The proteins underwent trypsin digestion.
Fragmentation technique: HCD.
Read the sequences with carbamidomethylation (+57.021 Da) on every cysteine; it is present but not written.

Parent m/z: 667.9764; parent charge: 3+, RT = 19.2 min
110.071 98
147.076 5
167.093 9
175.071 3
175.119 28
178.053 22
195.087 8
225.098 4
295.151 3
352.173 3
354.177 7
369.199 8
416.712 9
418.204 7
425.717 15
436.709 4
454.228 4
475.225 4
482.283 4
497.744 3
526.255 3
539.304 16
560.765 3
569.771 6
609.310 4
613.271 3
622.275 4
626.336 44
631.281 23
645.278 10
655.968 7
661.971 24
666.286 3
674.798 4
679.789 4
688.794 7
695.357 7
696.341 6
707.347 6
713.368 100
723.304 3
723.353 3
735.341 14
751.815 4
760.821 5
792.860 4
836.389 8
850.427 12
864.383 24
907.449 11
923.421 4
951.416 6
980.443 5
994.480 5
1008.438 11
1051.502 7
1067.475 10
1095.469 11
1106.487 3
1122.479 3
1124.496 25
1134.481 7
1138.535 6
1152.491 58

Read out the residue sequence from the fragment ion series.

Charge 3+ and m/z 667.9764 put the neutral mass of the precursor at 2000.907 Da.

y series, read from the C-terminus, starting from water plus a proton (19.018):
y1 175.119: +156.101 = R
y3 369.199: +194.080 = maybe G + H; order not shown
y4 482.283: +113.084 = L/I
y5 539.304: +57.021 = G
y6 626.336: +87.032 = S
y7 713.368: +87.032 = S
y8 850.427: +137.059 = H
y9 907.449: +57.022 = G
y10 994.480: +87.031 = S
y11 1051.502: +57.022 = G
y12 1138.535: +87.033 = S
From: last y ion; to: whole peptide (MH+); difference: 863.38 = unidentified residues

Reading from the N-terminal end, the b series starts at a proton (1.007):
b2 175.071: +174.064 = a mass that would fit S + S
b4 418.204: +243.133 = maybe D + K, or R + S; order not shown
b5 475.225: +57.021 = G
b7 735.341: +260.116 = maybe L/I + M(+15.99), or P + Y; order not shown
b8 864.383: +129.042 = E
b9 951.416: +87.033 = S
b10 1008.438: +57.022 = G
b11 1095.469: +87.031 = S
b12 1152.491: +57.022 = G

Combined: [174.064][243.133]G[260.116]ESGSGHSSGL[194.080]R. These steps give only the mass of each gap. L is written for L/I.

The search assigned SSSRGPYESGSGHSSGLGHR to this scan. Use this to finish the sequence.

174.064 Da is SS, whose residues add up to 174.064.
243.133 Da is SR, whose residues add up to 243.133.
260.116 Da is PY, whose residues add up to 260.116.
194.080 Da is GH, whose residues add up to 194.080.
Calculated mass 2000.905 Da; observed 2000.907 Da.

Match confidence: 99%
Peak assignments: 110.071 -> H immonium | 147.076 -> a2 | 167.093 -> GH-CO internal | 175.071 -> b2 | 175.119 -> y1 | 195.087 -> GH internal | 225.098 -> HS internal | 295.151 -> y2-NH3 | 352.173 -> y3-NH3 | 369.199 -> y3 | 416.712 -> y8-H2O++ | 418.204 -> b4 | 425.717 -> y8++ | 454.228 -> y9++ | 475.225 -> b5 | 482.283 -> y4 | 497.744 -> y10++ | 526.255 -> y11++ | 539.304 -> y5 | 560.765 -> y12-H2O++ | 569.771 -> y12++ | 609.310 -> y6-NH3 | 626.336 -> y6 | 645.278 -> b13++ | 661.971 -> prec-H2O+++ | 679.789 -> b14-H2O++ | 688.794 -> b14++ | 695.357 -> y7-H2O | 696.341 -> y7-NH3 | 707.347 -> a7 | 713.368 -> y7 | 723.304 -> b15-H2O++ | 735.341 -> b7 | 751.815 -> b16-H2O++ | 760.821 -> b16++ | 792.860 -> y16++ | 836.389 -> a8 | 850.427 -> y8 | 864.383 -> b8 | 907.449 -> y9 | 923.421 -> a9 | 951.416 -> b9 | 980.443 -> a10 | 994.480 -> y10 | 1008.438 -> b10 | 1051.502 -> y11 | 1067.475 -> a11 | 1095.469 -> b11 | 1124.496 -> a12 | 1134.481 -> b12-H2O | 1138.535 -> y12 | 1152.491 -> b12